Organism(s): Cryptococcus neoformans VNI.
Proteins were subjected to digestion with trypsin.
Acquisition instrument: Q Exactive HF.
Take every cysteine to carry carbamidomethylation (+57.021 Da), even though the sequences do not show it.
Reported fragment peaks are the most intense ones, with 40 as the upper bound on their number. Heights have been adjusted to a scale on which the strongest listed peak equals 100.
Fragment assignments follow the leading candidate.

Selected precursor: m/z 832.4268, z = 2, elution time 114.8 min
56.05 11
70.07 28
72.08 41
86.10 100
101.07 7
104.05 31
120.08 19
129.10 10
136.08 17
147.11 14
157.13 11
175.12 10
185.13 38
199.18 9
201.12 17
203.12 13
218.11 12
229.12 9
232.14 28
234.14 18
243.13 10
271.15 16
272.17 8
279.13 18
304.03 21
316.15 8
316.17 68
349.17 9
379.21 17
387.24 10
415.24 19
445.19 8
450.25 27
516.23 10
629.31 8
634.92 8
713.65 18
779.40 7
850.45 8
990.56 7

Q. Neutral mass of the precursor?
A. The expression (m/z − 1.00728) × 2 evaluates to 1662.839 Da.

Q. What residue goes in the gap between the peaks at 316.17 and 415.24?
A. Taking the difference yields 99.07, in agreement with valine (V), residue mass 99.07.

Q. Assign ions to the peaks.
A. 72.08 [immonium V] | 86.10 [immonium L/I] | 104.05 [immonium M] | 120.08 [immonium F] | 157.13 [a2] | 175.12 [y1] | 185.13 [b2] | 201.12 [internal-DI-CO] | 229.12 [internal-DI] | 232.14 [y2] | 316.17 [b3] | 379.21 [y3] | 387.24 [a4] | 415.24 [b4] | 450.25 [y4] | 779.40 [y7] | 850.45 [y8]

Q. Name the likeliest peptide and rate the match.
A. ALMVGDNLATDIAFGR (0.99)

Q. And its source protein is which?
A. 4-nitrophenylphosphatase (CNAG_03957, J9VGF3), residues 241 to 256.